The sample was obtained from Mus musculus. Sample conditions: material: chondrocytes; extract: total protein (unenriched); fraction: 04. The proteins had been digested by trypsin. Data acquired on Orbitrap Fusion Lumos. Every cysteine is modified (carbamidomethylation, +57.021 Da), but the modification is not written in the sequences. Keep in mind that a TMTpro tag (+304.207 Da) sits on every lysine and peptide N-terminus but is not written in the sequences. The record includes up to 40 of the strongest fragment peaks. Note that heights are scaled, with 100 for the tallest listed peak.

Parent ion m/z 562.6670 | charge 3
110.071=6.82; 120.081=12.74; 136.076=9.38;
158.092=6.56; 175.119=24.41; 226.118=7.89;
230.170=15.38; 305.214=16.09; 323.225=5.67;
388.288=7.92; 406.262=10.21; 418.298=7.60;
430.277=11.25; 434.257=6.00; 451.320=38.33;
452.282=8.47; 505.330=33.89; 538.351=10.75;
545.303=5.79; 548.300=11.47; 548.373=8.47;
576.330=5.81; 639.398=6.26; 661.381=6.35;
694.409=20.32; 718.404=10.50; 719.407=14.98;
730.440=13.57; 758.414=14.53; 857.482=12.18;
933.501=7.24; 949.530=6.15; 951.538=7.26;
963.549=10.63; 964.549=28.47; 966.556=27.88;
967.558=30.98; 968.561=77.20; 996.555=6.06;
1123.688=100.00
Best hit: TVPQVVNVQELR (confidence 0.99)
Modifications: only the fixed ones | Theoretical neutral mass: 1684.9797 Da | Mass error: -0.3 ppm | Cleavages seen: 7 of 11 | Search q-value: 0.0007 | Protein match: Nuclear pore complex protein Nup214 (Nup214, Q80U93) | Protein positions: 1124-1135 | Species: Mus musculus | Neutral mass: 1684.979 Da | Order not shown by the fragments: P3-Q4, N7-V8, Q9-L11
Ion assignments:
y1-NH3	158.092
y1	175.119
tag ion	305.214
b1	406.262
b2	505.330
y4	545.303
b4	730.440
y6	758.414
y7	857.482
b8-H2O	1123.688
Probably mixed in: AGDLGVDLTSK, charge 3, m/z 562.00; its peaks: y1 451.320, y2 538.351, b3 548.300, y3 639.398, b4 661.381, b5 718.404